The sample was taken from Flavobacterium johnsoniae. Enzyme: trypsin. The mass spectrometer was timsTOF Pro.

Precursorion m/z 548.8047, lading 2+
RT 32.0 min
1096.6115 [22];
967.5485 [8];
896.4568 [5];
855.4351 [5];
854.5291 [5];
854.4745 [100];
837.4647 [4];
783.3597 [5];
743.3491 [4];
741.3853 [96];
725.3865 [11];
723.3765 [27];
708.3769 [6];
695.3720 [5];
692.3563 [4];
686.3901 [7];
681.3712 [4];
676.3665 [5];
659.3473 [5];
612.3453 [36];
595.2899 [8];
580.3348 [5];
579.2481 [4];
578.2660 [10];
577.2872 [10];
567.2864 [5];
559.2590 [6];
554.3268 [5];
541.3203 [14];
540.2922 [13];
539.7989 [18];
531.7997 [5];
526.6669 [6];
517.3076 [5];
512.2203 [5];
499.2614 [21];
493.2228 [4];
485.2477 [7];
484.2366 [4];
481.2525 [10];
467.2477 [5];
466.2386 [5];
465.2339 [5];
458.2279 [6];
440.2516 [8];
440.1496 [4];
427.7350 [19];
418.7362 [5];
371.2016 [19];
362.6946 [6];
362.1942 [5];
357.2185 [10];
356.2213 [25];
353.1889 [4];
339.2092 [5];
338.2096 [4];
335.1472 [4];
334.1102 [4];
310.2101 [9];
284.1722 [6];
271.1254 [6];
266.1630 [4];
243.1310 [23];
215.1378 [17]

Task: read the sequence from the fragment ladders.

At charge 2+, a precursor m/z of 548.8047 gives a neutral mass of 1095.595 Da.

y series, C-terminal residue first, counted from water plus a proton (19.018):
y2 284.1722: +265.1544 = a mass that would fit H + K
y3 371.2016: +87.0294 = S
y4 499.2614: +128.0598 = Q
y5 612.3453: +113.0839 = L/I
y6 741.3853: +129.0400 = E
y7 854.4745: +113.0892 = L/I
y8 967.5485: +113.0740 = L/I
Last y -> MH+ (whole peptide): 129.05 = E

Reading the b ions from the N-terminus, with a proton (1.007) as the start:
b2 243.1310: +242.1237 = a mass that would fit E + L/I, or K + N
b3 356.2213: +113.0903 = L/I

So far the sequence reads ELLELQS<265.1544>, with masses in place of the unread parts. Any L could be I.

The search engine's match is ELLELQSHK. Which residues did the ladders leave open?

- HK: calculated 265.154, observed 265.1544
Peptide mass: 1095.592 Da (calculated).

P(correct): 99%
Peak assignments: 854.4745 = y7 | 741.3853 = y6 | 612.3453 = y5 | 723.3765 = y6-H2O | 356.2213 = b3 | 243.1310 = b2 | 499.2614 = y4 | 371.2016 = y3 | 427.7350 = y7²⁺ | 539.7989 = parent-H2O²⁺ | 215.1378 = a2 | 540.2922 = parent-NH3²⁺ | 481.2525 = y4-H2O | 967.5485 = y8 | 284.1722 = y2 | 580.3348 = b5-H2O | 466.2386 = LQSH internal | 418.7362 = y7-H2O²⁺ | 362.1942 = y6-H2O²⁺ | 467.2477 = b4-H2O | 353.1889 = y3-H2O | 338.2096 = b3-H2O